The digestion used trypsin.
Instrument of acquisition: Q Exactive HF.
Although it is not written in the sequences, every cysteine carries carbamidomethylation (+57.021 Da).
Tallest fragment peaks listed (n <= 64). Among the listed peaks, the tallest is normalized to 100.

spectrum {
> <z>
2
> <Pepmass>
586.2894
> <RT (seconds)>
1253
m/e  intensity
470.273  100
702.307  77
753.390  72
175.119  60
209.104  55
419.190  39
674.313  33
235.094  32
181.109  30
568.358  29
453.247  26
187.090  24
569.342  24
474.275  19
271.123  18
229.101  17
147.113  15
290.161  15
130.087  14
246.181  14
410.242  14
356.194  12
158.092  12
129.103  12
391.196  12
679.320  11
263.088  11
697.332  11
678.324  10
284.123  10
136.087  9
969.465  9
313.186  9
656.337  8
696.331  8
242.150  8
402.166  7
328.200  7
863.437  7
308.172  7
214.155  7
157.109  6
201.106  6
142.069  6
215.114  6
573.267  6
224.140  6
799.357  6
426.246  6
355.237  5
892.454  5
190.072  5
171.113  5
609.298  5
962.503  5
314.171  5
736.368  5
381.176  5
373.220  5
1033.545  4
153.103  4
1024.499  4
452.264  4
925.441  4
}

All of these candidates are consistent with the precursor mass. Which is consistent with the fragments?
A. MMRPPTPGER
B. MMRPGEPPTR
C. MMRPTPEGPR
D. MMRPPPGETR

Pick B, MMRPGEPPTR.

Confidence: very high
Interpreted peaks: 175.119 (y1), 373.220 (y3), 470.273 (y4), 656.337 (y6), 753.390 (y7), 263.088 (b2), 419.190 (b3), 573.267 (b5), 702.307 (b6), 799.357 (b7), 157.109 (y1-H2O), 158.092 (y1-NH3), 356.194 (y3-NH3), 452.264 (y4-H2O), 453.247 (y4-NH3), 736.368 (y7-NH3), 402.166 (b3-NH3), 235.094 (a2), 391.196 (a3), 674.313 (a6), 284.123 (int(PGE)), 381.176 (int(PGEP))
Another precursor seems to contribute: HAVTEASPMVK (2+, m/z 585.30): 147.113 (y1), 209.104 (b2), 246.181 (y2), 308.172 (b3), 474.275 (y4), 609.298 (b6), 696.331 (b7)